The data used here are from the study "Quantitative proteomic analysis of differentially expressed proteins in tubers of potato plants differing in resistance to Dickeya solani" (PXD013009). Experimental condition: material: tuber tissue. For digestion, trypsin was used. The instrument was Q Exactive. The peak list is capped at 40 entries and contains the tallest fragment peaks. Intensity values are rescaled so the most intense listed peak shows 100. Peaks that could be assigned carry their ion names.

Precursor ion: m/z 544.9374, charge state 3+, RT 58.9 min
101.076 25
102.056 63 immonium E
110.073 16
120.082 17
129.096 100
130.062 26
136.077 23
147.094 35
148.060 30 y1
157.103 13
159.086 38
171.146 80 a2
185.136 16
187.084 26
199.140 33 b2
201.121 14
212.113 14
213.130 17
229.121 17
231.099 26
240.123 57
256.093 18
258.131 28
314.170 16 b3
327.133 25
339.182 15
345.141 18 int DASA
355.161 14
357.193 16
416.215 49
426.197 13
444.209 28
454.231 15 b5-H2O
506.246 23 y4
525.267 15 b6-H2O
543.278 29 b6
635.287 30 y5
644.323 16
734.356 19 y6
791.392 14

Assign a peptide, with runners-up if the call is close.
VVDASAVEQVEKTEE (99%)

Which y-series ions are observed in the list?
y1, y4, y5 and y6.

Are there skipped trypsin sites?
Yes: after K12 (1 in all).